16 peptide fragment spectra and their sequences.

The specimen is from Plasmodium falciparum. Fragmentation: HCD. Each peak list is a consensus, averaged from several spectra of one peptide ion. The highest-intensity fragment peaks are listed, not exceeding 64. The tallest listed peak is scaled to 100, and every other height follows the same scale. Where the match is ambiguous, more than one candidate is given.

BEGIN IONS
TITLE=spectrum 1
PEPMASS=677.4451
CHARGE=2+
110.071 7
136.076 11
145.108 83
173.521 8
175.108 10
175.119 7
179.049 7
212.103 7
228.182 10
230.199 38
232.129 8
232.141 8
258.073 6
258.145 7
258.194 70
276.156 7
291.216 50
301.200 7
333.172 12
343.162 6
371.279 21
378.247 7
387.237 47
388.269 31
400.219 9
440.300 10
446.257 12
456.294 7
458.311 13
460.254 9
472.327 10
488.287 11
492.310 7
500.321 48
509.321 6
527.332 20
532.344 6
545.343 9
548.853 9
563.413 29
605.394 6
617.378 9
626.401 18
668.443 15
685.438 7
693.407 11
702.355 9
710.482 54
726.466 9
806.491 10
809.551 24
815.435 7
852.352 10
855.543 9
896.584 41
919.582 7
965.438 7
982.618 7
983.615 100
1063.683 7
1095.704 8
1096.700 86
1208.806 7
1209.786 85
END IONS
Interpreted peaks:
291.216,y1 +K[+144.1021]
563.413,y2 +K[+144.1021]
710.482,y3 +F
809.551,y4 +V
896.584,y5 +S
983.615,y6 +S
492.310,y6++
1096.700,y7 +I
548.853,y7++
258.194,b1 +[+144.1021]-I
371.279,b2 +I
458.311,b3 +S
545.343,b4 +S
1063.683,b7 +VFK[+144.1021]
532.344,b7++
440.300,b3-H2O
527.332,b4-H2O
626.401,b5-H2O
230.199,a1
668.443,parent-H2O++
145.108,intact tag
Hits:
#1 [+144.1021]-IISSVFK[+144.1021]K[+144.1021] | confident
Matched intensity: 57%
Bonds covered: 7 of 7

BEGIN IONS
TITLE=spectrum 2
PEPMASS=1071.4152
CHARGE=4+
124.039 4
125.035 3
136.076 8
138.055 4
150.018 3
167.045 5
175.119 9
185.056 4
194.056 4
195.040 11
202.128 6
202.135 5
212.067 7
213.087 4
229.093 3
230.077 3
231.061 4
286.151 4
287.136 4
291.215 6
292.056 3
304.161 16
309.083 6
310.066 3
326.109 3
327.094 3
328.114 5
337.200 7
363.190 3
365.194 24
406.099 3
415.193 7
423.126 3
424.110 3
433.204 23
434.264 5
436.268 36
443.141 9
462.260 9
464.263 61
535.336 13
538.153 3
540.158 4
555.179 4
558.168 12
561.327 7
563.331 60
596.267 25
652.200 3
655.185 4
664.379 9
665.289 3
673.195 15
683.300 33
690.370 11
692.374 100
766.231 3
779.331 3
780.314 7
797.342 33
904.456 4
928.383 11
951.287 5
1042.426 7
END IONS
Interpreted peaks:
175.119,y1 +R
304.161,y2 +E
433.204,y3 +E
596.267,y4 +Y
683.300,y5 +S
797.342,y6 +N
928.383,y7 +M
1042.426,y8 +N
365.194,b2 +[+144.1021]-GY
464.263,b3 +V
563.331,b4 +V
692.374,b5 +E
904.456,b7 +PD
286.151,y2-H2O
287.136,y2-NH3
415.193,y3-H2O
665.289,y5-H2O
779.331,y6-H2O
780.314,y6-NH3
337.200,a2
436.268,a3
535.336,a4
664.379,a5
213.087,int. PD
229.093,int. NN
230.077,int. DN
231.061,int. DD
328.114,int. PDD
443.141,int. PDDD
558.168,int. PDDDD
673.195,int. PDDDDD
136.076,Y immonium
Hits:
#1 [+144.1021]-GYVVEPDDDDDYDNNNDNNNNDNNNNNNMNSYEER | probable
Matched intensity: 79%
Bonds covered: 13 of 34

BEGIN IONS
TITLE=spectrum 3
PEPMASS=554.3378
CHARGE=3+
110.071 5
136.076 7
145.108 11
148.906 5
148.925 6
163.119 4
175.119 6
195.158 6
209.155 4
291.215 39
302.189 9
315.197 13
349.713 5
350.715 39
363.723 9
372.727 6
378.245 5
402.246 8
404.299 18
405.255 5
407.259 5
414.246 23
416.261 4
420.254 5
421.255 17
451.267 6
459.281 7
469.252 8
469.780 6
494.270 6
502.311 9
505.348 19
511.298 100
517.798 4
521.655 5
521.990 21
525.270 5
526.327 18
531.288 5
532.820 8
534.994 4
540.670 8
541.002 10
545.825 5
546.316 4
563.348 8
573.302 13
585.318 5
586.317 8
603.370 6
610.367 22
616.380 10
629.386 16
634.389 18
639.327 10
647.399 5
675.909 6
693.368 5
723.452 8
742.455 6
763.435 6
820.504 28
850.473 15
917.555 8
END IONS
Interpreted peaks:
175.119,y1 +R
414.246,y4 +PAA
511.298,y5 +P
610.367,y6 +V
723.452,y7 +L
820.504,y8 +P
917.555,y9 +P
459.281,y9++
209.155,b1++ +[+144.1021]-K[+144.1021]
647.399,b3 +ET
372.727,b4++ +P
421.255,b5++ +P
469.780,b6++ +P
526.327,b7++ +L
494.270,y5-NH3
402.246,y8-NH3++
629.386,b3-H2O
315.197,b3-H2O++
363.723,b4-H2O++
405.255,int. PPPL
407.259,int. PPLV
145.108,intact tag
Hits:
#1 [+144.1021]-K[+144.1021]ETPPPLVPPAAR | confident
Matched intensity: 46%
Bonds covered: 9 of 12

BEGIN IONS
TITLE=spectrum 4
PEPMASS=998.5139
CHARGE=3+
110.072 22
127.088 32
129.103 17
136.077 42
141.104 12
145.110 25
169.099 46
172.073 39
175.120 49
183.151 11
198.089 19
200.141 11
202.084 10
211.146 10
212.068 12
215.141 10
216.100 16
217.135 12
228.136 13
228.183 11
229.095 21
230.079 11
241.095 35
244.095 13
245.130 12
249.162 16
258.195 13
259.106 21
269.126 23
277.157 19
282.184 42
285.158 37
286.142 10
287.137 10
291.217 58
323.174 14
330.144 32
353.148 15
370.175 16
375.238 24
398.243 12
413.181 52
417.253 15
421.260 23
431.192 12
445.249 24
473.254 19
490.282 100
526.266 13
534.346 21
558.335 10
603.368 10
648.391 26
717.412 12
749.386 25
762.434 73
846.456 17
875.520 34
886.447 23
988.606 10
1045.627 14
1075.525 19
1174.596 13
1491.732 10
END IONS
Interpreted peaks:
175.120,y1 +R
490.282,y4 +PFA
603.368,y5 +I
717.412,y6 +N
846.456,y7 +E
1075.525,y9 +ND
1174.596,y10 +V
258.195,b1 +[+144.1021]-I
421.260,b2 +Y
534.346,b3 +L
648.391,b4 +N
762.434,b5 +N
875.520,b6 +I
988.606,b7 +L
1045.627,b8 +G
473.254,y4-NH3
398.243,int. NILG
136.077,Y immonium
145.110,intact tag
Hits:
#1 [+144.1021]-IYLNNILGITSNNNMVNDENIPFAR | confident
Matched intensity: 37%
Bonds covered: 15 of 24

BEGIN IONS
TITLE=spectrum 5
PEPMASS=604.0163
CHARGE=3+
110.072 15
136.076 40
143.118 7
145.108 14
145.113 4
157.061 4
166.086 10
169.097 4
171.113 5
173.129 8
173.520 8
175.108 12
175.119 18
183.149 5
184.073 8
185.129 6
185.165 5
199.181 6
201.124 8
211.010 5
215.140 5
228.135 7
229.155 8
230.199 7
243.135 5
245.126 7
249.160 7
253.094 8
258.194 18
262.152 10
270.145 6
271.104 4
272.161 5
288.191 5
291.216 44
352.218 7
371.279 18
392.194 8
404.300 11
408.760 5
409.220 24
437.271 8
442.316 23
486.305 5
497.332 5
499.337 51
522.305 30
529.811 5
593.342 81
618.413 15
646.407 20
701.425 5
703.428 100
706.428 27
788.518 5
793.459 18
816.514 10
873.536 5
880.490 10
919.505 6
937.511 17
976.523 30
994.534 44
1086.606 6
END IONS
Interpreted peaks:
175.119,y1 +R
262.152,y2 +S
409.220,y3 +F
522.305,y4 +L
593.342,y5 +A
706.428,y6 +I
793.459,y7 +S
880.490,y8 +S
937.511,y9 +G
994.534,y10 +G
258.194,b1 +[+144.1021]-I
371.279,b2 +I
442.316,b3 +A
499.337,b4 +G
646.407,b5 +F
703.428,b6 +G
816.514,b7 +L
873.536,b8 +G
245.126,y2-NH3
392.194,y3-NH3
919.505,y9-H2O
976.523,y10-H2O
1086.606,b11-H2O
230.199,a1
618.413,a5
788.518,a7
143.118,int. GL-CO
171.113,int. GL
173.129,int. SI-CO
185.129,int. IA
201.124,int. SI
228.135,int. GLG
272.161,int. SIA
145.108,intact tag
Hits:
#1 [+144.1021]-IIAGFGLGGSSIALFSR | confident
Matched intensity: 71%
Bonds covered: 16 of 16

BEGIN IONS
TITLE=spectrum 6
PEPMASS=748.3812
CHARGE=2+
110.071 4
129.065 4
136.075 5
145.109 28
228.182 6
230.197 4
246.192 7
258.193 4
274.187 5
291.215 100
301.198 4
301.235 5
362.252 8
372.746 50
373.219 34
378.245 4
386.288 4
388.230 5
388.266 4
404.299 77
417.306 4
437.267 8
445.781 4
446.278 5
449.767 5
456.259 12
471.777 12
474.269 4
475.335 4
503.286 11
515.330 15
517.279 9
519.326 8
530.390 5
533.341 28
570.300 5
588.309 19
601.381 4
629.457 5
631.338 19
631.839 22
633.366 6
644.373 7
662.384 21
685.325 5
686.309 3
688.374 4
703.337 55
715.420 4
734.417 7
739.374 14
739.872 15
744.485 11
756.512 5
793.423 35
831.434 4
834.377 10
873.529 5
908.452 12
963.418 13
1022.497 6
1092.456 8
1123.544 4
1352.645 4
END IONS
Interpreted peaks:
291.215,y1 +K[+144.1021]
404.299,y2 +L
533.341,y3 +E
662.384,y4 +E
793.423,y5 +M
908.452,y6 +D
1022.497,y7 +N
1123.544,y8 +T
258.193,b1 +[+144.1021]-L
373.219,b2 +D
474.269,b3 +T
588.309,b4 +N
703.337,b5 +D
834.377,b6 +M
963.418,b7 +E
1092.456,b8 +E
274.187,y1-NH3
386.288,y2-H2O
515.330,y3-H2O
644.373,y4-H2O
456.259,b3-H2O
570.300,b4-H2O
685.325,b5-H2O
686.309,b5-NH3
230.197,a1
739.374,parent-H2O++
739.872,parent-NH3++
145.109,intact tag
Hits:
#1 [+144.1021]-LDTNDMEELK[+144.1021] | confident
Matched intensity: 66%
Bonds covered: 9 of 9

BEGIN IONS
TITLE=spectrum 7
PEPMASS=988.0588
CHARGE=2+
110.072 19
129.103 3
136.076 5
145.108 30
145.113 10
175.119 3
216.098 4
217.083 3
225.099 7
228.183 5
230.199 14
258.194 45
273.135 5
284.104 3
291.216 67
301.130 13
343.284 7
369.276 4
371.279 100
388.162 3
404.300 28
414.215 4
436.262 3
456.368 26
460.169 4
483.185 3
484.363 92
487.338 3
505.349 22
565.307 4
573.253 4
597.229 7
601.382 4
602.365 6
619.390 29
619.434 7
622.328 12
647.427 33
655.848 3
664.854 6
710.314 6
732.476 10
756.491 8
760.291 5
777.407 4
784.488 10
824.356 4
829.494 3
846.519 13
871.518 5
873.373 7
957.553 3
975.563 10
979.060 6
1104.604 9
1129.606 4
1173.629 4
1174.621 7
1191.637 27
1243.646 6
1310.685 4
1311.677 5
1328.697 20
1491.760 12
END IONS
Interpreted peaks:
291.216,y1 +K[+144.1021]
404.300,y2 +L
505.349,y3 +T
619.390,y4 +N
732.476,y5 +I
846.519,y6 +N
975.563,y7 +E
1104.604,y8 +E
1191.637,y9 +S
1328.697,y10 +H
664.854,y10++
1491.760,y11 +Y
258.194,b1 +[+144.1021]-L
371.279,b2 +L
484.363,b3 +I
647.427,b4 +Y
784.488,b5 +H
871.518,b6 +S
1129.606,b8 +EE
565.307,b8++
1243.646,b9 +N
622.328,b9++
487.338,y3-H2O
601.382,y4-H2O
602.365,y4-NH3
829.494,y6-NH3
957.553,y7-H2O
1173.629,y9-H2O
1174.621,y9-NH3
1310.685,y10-H2O
1311.677,y10-NH3
655.848,y10-H2O++
777.407,b12-H2O++
230.199,a1
343.284,a2
456.368,a3
619.434,a4
756.491,a5
979.060,parent-H2O++
216.098,int. NT
217.083,int. SE
225.099,int. HS
273.135,int. YH-CO
301.130,int. YH
388.162,int. YHS
414.215,int. IYH
460.169,int. SEEN
483.185,int. HSEE
110.072,H immonium
136.076,Y immonium
145.108,intact tag
Hits:
#1 [+144.1021]-LLIYHSEENINTLK[+144.1021] | confident
Matched intensity: 92%
Bonds covered: 13 of 13

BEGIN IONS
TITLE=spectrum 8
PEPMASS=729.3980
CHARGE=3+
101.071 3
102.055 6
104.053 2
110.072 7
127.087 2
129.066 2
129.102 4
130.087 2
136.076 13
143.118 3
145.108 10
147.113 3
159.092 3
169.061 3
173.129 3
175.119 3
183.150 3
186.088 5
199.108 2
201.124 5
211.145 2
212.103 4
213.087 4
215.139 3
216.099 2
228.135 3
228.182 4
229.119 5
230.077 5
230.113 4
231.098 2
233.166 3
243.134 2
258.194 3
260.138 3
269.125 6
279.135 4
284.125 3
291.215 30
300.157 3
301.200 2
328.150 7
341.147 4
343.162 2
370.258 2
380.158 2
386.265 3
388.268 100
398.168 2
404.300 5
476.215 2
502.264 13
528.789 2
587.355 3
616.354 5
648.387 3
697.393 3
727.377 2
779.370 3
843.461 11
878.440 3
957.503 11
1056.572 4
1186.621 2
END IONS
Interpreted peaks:
291.215,y1 +K[+144.1021]
388.268,y2 +P
258.194,b1 +[+144.1021]-L
502.264,b3 +DE
843.461,b6 +LID
957.503,b7 +N
1056.572,b8 +V
370.258,y2-H2O
173.129,int. TV-CO
186.088,int. GQ
201.124,int. TV
212.103,int. QT-H2O
213.087,int. DP
215.139,int. EL-CO
229.119,int. ID
230.077,int. DN
230.113,int. QT
243.134,int. EL
343.162,int. IDN
101.071,Q immonium
102.055,E immonium
145.108,intact tag
Hits:
#1 [+144.1021]-LDELIDNVEGQTVIDPK[+144.1021] | probable
Matched intensity: 62%
Bonds covered: 7 of 16

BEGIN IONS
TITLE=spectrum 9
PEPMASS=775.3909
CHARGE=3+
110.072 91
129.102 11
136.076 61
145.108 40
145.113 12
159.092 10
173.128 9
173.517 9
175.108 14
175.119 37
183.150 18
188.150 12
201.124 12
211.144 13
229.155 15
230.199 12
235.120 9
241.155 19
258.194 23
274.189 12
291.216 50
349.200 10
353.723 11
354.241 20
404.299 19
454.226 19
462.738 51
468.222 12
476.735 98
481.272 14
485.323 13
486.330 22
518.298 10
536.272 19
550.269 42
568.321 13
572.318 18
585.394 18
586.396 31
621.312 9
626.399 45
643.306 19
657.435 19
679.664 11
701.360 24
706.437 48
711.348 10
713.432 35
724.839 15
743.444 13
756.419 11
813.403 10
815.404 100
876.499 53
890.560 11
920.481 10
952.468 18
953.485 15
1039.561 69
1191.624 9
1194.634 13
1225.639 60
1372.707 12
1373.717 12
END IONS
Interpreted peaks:
175.119,y1 +R
626.399,y6
713.432,y7 +S
876.499,y8 +Y
1039.561,y9 +Y
1225.639,y10 +W
1372.707,y11 +F
258.194,b1 +[+144.1021]-I
572.318,b4 +QGE
701.360,b5 +E
815.404,b6 +N
952.468,b7 +H
476.735,b7++
550.269,b8++ +F
643.306,b9++ +W
724.839,b10++ +Y
468.222,b7-NH3++
230.199,a1
110.072,H immonium
136.076,Y immonium
159.092,W immonium
145.108,intact tag
953.485,b7 13C
1373.717,y11 13C
Hits:
#1 [+144.1021]-IQGEENHFWYYSPGIIAR | confident
Matched intensity: 58%
Bonds covered: 11 of 17

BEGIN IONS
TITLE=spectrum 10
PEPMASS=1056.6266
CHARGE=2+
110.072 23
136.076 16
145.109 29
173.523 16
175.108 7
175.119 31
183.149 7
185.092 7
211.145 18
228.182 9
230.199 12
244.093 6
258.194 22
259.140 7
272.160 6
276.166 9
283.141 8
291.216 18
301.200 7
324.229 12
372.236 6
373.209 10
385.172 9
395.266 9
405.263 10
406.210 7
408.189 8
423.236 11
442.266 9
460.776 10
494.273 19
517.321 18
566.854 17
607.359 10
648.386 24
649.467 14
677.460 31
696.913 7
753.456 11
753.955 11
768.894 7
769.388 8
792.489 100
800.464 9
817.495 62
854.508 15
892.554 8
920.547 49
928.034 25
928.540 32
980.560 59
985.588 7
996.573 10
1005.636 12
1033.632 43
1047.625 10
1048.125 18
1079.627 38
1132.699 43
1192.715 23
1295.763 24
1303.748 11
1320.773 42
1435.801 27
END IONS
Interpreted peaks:
175.119,y1 +R
276.166,y2 +T
423.236,y3 +F
494.273,y4 +A
607.359,y5 +L
817.495,y7 +PL
980.560,y8 +Y
1079.627,y9 +V
1192.715,y10 +L
1320.773,y11 +Q
1435.801,y12 +D
854.508,y13++ +K[+144.1021]
928.034,y14++ +F
258.194,b1 +[+144.1021]-L
405.263,b2 +F
677.460,b3 +K[+144.1021]
792.489,b4 +D
920.547,b5 +Q
1033.632,b6 +L
1132.699,b7 +V
566.854,b7++
1295.763,b8 +Y
648.386,b8++
696.913,b9++ +P
753.456,b10++ +L
259.140,y2-NH3
406.210,y3-NH3
800.464,y7-NH3
1303.748,y11-NH3
230.199,a1
649.467,a3
892.554,a5
1005.636,a6
1047.625,parent-H2O++
1048.125,parent-NH3++
183.149,int. PL-CO
211.145,int. PL
244.093,int. DQ
324.229,int. PLL
395.266,int. PLLA
136.076,Y immonium
145.109,intact tag
753.955,b10++ 13C
928.540,y14++ 13C
Hits:
#1 [+144.1021]-LFK[+144.1021]DQLVYPLLAFTR | confident
Matched intensity: 83%
Bonds covered: 14 of 14

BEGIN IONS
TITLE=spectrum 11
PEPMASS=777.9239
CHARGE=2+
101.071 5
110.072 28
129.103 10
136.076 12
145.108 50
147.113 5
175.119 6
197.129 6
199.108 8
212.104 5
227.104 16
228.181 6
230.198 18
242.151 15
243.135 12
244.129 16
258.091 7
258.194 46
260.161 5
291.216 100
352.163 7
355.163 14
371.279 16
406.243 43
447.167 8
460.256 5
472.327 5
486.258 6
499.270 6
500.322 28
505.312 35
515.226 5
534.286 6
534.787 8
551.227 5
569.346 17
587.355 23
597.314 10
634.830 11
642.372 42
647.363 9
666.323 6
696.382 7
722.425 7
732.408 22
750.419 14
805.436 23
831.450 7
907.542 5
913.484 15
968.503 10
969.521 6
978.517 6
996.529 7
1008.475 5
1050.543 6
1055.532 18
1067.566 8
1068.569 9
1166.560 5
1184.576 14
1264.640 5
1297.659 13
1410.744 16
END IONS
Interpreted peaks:
291.216,y1 +K[+144.1021]
406.243,y2 +D
505.312,y3 +V
642.372,y4 +H
805.436,y5 +Y
968.503,y6 +Y
1055.532,y7 +S
1184.576,y8 +E
1297.659,y9 +I
258.194,b1 +[+144.1021]-L
371.279,b2 +I
500.322,b3 +E
587.355,b4 +S
750.419,b5 +Y
913.484,b6 +Y
1050.543,b7 +H
1264.640,b9 +VD
1166.560,y8-H2O
569.346,b4-H2O
732.408,b5-H2O
230.198,a1
472.327,a3
722.425,a5
243.135,int. IE
352.163,int. HVD
515.226,int. YHVD
551.227,int. SYYH
110.072,H immonium
136.076,Y immonium
145.108,intact tag
969.521,y6 13C
Hits:
#1 [+144.1021]-LIESYYHVDK[+144.1021] | confident
Matched intensity: 71%
Bonds covered: 9 of 9

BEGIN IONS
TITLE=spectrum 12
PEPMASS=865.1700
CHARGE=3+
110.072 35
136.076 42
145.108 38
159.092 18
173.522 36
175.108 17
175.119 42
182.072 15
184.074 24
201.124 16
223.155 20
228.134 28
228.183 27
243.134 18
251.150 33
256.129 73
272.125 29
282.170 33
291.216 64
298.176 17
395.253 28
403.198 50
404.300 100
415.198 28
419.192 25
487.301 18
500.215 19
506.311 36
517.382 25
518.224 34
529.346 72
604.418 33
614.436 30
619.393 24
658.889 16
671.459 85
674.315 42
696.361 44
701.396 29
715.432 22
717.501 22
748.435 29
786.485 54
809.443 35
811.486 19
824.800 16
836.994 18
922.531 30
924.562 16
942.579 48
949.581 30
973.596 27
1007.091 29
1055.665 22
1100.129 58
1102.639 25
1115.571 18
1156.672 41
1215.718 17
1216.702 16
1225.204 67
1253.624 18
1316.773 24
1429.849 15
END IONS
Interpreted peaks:
175.119,y1 +R
529.346,y4 +QLL
701.396,y6 +GD
973.596,y7 +K[+144.1021]
487.301,y7++
1102.639,y8 +E
1215.718,y9 +L
1316.773,y10 +T
658.889,y10++
1429.849,y11 +L
715.432,y11++
949.581,y15++
1007.091,y16++ +D
1100.129,y17++ +W
1156.672,y18++ +L
282.170,b1 +[+144.1021]-H
395.253,b2 +L
696.361,b4 +WD
809.443,b5 +L
922.531,b6 +L
415.198,int. LWD
110.072,H immonium
159.092,W immonium
145.108,intact tag
1216.702,y9 13C
Hits:
#1 [+144.1021]-HLWDLLLELTLEK[+144.1021]GDQLLR | confident
Matched intensity: 37%
Bonds covered: 14 of 18

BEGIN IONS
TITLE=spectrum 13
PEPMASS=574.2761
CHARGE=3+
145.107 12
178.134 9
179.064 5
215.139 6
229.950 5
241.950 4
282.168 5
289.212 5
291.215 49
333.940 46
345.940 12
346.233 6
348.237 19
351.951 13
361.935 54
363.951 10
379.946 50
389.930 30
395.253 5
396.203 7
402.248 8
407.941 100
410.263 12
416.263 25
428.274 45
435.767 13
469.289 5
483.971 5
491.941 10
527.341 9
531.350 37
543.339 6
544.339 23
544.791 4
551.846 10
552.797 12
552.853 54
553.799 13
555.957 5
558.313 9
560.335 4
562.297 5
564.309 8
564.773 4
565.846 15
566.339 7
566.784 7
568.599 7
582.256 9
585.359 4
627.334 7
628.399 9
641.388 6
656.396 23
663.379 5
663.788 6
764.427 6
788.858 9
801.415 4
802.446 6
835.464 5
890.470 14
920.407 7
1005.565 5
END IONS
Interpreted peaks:
291.215,y1 +K[+144.1021]
428.274,y2 +H
527.341,y3 +V
641.388,y4 +N
801.415,y5 +C[+57.0215]
582.256,y8++ +SC[+57.0215]D
663.788,y9++ +Y
282.168,b1 +[+144.1021]-H
395.253,b2 +I
558.313,b3 +Y
920.407,b6 +SC[+57.0215]D
410.263,y2-H2O
627.334,b4-H2O
568.599,parent-NH3+++
145.107,intact tag
Hits:
#1 [+144.1021]-HIYSC[+57.0215]DC[+57.0215]NVHK[+144.1021] | confident
Matched intensity: 20%
Bonds covered: 8 of 10

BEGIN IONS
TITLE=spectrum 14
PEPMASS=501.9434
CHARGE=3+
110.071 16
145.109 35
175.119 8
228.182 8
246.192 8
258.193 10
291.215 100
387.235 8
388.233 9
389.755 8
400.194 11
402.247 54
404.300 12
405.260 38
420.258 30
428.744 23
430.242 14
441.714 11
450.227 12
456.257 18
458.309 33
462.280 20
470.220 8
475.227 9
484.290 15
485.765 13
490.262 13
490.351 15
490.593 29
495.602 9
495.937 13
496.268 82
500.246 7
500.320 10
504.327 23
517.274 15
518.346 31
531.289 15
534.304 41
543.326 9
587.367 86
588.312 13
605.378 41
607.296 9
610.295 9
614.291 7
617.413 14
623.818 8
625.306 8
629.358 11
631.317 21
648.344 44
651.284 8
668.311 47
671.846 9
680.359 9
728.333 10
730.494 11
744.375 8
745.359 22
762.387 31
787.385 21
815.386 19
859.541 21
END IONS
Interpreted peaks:
291.215,y1 +K[+144.1021]
420.258,y2 +E
534.304,y3 +N
648.344,y4 +N
762.387,y5 +N
450.227,y6++ +H
623.818,y9++ +FLS
258.193,b1 +[+144.1021]-L
405.260,b2 +F
518.346,b3 +L
605.378,b4 +S
428.744,b6++ +HN
485.765,b7++ +N
402.247,y2-H2O
517.274,y3-NH3
631.317,y4-NH3
744.375,y5-H2O
745.359,y5-NH3
441.714,y6-NH3++
587.367,b4-H2O
490.351,a3
495.937,parent-H2O+++
496.268,parent-NH3+++
110.071,H immonium
145.109,intact tag
Hits:
#1 [+144.1021]-LFLSHNNNEK[+144.1021] | confident
Matched intensity: 60%
Bonds covered: 9 of 9

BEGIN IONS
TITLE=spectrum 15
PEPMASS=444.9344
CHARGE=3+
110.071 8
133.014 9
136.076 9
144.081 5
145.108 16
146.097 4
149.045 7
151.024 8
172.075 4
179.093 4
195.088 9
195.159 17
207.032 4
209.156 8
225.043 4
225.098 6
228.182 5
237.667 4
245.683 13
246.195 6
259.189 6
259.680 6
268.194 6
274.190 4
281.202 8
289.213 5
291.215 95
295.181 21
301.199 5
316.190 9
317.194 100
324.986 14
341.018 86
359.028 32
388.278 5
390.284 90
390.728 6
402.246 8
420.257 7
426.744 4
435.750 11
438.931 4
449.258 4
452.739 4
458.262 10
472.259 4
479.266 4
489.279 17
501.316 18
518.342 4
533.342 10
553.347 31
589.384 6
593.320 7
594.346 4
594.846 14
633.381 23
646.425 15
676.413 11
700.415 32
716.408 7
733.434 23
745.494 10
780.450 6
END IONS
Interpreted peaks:
291.215,y1 +K[+144.1021]
390.284,y2 +V
553.347,y3 +Y
700.415,y4 +F
209.156,b1++ +[+144.1021]-K[+144.1021]
259.680,b2++ +T
633.381,b3 +D
317.194,b3++
780.450,b4 +F
390.728,b4++
472.259,b5++ +Y
274.190,y1-NH3
438.931,parent-H2O+++
136.076,Y immonium
145.108,intact tag
Hits:
#1 [+144.1021]-K[+144.1021]TDFYVK[+144.1021] | confident
Matched intensity: 46%
Bonds covered: 6 of 6

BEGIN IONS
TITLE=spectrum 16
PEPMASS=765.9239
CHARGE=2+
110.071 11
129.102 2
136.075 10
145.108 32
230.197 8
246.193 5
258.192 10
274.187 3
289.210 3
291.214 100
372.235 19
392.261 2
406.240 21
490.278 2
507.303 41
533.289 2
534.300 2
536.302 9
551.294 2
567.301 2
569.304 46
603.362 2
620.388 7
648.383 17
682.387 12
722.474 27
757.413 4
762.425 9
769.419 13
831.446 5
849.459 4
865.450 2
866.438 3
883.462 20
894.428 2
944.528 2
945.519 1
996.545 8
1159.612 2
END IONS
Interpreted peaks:
291.214,y1 +K[+144.1021]
406.240,y2 +D
569.304,y3 +Y
682.387,y4 +I
769.419,y5 +S
883.462,y6 +N
996.545,y7 +L
1159.612,y8 +Y
258.192,b1 +[+144.1021]-L
372.235,b2 +N
648.383,b4 +YL
762.425,b5 +N
849.459,b6 +S
274.187,y1-NH3
551.294,y3-H2O
865.450,y6-H2O
866.438,y6-NH3
831.446,b6-H2O
944.528,b7-H2O
945.519,b7-NH3
230.197,a1
507.303,a3
620.388,a4
757.413,parent-NH3++
136.075,Y immonium
145.108,intact tag
Hits:
#1 [+144.1021]-LNYLNSIYDK[+144.1021] | confident
Matched intensity: 85%
Bonds covered: 9 of 9